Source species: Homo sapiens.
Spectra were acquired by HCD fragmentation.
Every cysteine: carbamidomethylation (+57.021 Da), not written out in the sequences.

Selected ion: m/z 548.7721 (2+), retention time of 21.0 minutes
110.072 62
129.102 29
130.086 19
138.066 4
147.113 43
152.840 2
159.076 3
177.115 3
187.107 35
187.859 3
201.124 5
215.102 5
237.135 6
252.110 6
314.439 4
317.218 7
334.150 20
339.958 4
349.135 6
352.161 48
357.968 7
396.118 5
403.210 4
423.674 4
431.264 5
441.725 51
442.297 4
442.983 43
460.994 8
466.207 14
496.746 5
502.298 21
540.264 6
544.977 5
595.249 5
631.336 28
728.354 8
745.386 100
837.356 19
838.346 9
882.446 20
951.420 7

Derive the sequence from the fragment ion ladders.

The 2+ precursor at m/z 548.7721 corresponds to a neutral mass of 1095.530 Da.

Reading the y ions from the C-terminus, with water plus a proton (19.018) as the start:
y1 147.113: +128.095 = K
y3 317.218: +170.105 = a gap, perhaps A + V, or G + L/I
y4 431.264: +114.046 = N
y5 502.298: +71.034 = A
y6 631.336: +129.038 = E
y7 745.386: +114.050 = N
y8 882.446: +137.060 = H
Last y ion to MH+: 214.09 = a gap, perhaps D + V

Stepping through the b ions from the N-terminus, beginning from a proton (1.007):
b2 215.102: +214.095 = a gap, perhaps D + V
b3 352.161: +137.059 = H
b4 466.207: +114.046 = N
b5 595.249: +129.042 = E
b ion 837.356: +242.107 = a gap, perhaps E + L/I, or N + Q
Remainder from the last b ion to MH+ minus water: 241.17 = a gap, perhaps K + L/I

Between the cleavages of b 837.356 and y 317.218, by the precursor mass: 57.03 = G
Between the cleavages of b 837.356 and y 147.113, by the precursor mass: 113.08 = L/I

From these steps alone: <gap 214.095>HNEANGLK. L is written for L/I.

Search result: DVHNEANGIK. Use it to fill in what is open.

214.095 = DV (calculated 214.095)
Peptide mass: 1095.531 Da (calculated).

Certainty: confident
Assigned peaks:
| m/z | ion |
|---|---|
| 110.072 | imm H |
| 129.102 | y_1-H2O |
| 130.086 | y_1-NH3 |
| 147.113 | y_1 |
| 187.107 | a_2 |
| 215.102 | b_2 |
| 237.135 | internal-VH |
| 252.110 | internal-HN |
| 317.218 | y_3 |
| 334.150 | b_3-H2O |
| 352.161 | b_3 |
| 431.264 | y_4 |
| 441.725 | y_8(2+) |
| 466.207 | b_4 |
| 502.298 | y_5 |
| 540.264 | parent-NH3(2+) |
| 595.249 | b_5 |
| 631.336 | y_6 |
| 728.354 | y_7-NH3 |
| 745.386 | y_7 |
| 837.356 | b_8 |
| 882.446 | y_8 |